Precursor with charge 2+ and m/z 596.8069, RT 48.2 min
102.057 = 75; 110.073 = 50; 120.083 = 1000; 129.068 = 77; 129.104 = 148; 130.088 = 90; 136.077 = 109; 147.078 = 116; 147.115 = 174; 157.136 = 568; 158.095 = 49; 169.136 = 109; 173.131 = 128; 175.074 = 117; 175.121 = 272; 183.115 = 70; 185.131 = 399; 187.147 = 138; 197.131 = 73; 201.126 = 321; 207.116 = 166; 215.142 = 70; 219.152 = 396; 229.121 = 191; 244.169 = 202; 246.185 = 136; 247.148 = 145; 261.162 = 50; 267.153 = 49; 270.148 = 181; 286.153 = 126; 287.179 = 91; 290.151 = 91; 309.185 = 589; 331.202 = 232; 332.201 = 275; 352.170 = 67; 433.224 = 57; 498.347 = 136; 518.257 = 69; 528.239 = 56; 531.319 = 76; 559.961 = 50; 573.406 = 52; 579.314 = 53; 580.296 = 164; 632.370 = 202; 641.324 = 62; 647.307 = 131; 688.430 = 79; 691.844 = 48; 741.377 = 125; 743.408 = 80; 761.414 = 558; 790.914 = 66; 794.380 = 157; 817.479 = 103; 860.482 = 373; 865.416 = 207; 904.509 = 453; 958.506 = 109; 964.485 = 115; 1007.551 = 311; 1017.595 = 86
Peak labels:
* 102.057 = a1
* 120.083 = F immonium
* 158.095 = y1-NH3
* 175.121 = y1
* 201.126 = a2
* 229.121 = b2
* 290.151 = y2
* 518.257 = y4
* 647.307 = y5
* 794.380 = y6
* 865.416 = y7
* 964.485 = y8
Putative peptide: EVVAFEIDDR
Chance of being right: 99%
Alternatives: none
PTMs: none | Share of listed intensity explained: 24% | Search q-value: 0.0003 | Observed mass: 1191.599 Da | Order not fixed by the main ion series: E1-V2, I7-D8
Likely interfering peptide: SSISEDLTIVK, charge 2, m/z 596.34; its peaks: y1 147.115, b2 175.074, y2 246.185, y5 573.406, y6 688.430, y7 817.479, y8 904.509, y9 1017.595

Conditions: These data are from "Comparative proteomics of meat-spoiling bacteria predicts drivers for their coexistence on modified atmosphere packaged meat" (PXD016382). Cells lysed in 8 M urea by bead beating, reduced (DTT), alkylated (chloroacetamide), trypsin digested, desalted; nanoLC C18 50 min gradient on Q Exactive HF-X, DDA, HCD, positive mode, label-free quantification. Digestion was done with trypsin. Tandem mass spectra were obtained on Q Exactive HF-X by means of HCD fragmentation.